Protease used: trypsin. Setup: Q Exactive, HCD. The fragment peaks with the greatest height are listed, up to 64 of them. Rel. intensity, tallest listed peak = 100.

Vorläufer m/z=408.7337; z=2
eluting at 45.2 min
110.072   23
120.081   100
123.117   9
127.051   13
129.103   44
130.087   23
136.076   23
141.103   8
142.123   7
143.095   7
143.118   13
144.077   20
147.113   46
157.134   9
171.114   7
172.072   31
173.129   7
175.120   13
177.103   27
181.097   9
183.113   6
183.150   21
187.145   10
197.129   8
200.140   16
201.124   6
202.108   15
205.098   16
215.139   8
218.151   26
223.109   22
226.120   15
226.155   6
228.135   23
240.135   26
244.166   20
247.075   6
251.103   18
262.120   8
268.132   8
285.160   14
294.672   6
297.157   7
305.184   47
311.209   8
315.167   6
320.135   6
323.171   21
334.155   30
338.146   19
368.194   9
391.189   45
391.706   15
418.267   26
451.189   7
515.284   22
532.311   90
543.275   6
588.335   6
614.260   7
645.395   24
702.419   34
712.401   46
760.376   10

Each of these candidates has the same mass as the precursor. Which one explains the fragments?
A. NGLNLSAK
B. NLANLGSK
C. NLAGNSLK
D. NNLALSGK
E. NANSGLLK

Answer A: NGLNLSAK.

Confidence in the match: 99%
Peak assignments:
- y1 +K, 147.113
- y2 +A, 218.151
- y3 +S, 305.184
- y4 +L, 418.267
- y5 +N, 532.311
- y6 +L, 645.395
- y7 +G, 702.419
- b2 +NG, 172.072
- b3 +L, 285.160
- y1-18, 129.103
- y1-17, 130.087
- y2-18, 200.140
- y2-17, 201.124
- y5-17, 515.284
- b3-17, 268.132
- a2, 144.077
- NLS-18 internal, 297.157
- NLS internal, 315.167